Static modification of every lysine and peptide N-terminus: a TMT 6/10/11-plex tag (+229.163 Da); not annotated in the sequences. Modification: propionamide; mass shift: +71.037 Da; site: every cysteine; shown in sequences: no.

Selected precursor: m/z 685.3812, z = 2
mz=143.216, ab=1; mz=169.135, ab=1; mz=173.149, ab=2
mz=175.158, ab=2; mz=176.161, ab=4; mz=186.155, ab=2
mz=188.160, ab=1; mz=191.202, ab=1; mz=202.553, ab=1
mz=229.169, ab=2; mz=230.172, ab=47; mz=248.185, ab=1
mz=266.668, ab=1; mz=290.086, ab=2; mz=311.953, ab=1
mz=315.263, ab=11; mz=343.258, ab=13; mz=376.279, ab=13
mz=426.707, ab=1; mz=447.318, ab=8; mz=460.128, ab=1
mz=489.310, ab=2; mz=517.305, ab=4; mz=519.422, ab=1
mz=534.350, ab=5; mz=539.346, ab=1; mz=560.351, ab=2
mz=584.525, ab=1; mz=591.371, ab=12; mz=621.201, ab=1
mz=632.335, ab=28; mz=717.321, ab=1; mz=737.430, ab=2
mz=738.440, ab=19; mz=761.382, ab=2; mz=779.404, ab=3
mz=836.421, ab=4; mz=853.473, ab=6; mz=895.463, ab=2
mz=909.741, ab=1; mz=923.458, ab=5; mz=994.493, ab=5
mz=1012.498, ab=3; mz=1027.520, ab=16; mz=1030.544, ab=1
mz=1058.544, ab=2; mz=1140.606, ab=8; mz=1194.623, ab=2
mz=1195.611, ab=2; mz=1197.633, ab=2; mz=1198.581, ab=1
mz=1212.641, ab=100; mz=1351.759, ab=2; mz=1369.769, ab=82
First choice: LCDFGSAK (prob. 99%)
Error: +0.1 ppm | Explained intensity: 64% | Bond coverage: 7 of 7 | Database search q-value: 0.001
Matched peaks: p 1369.77 | intact tag 230.17 | b3 632.34 | y5 738.44 | y7 1027.52 | b1 343.26 | y1 376.28 | y4 591.37 | a1 315.26 | y2 447.32 | y6 853.47 | b6 923.46 | b7 994.49 | y3 534.35 | b5 836.42 | b2 517.31 | b4 779.40 | a2 489.31 | a6 895.46

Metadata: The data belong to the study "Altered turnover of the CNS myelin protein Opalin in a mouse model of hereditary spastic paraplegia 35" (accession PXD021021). The sample derives from Mus musculus. Proteolytic enzyme: trypsin. The spectra were recorded on LTQ Orbitrap Velos. These are deconvoluted peaks, so an ion of higher charge, the precursor included, can appear at its 1+ m/z.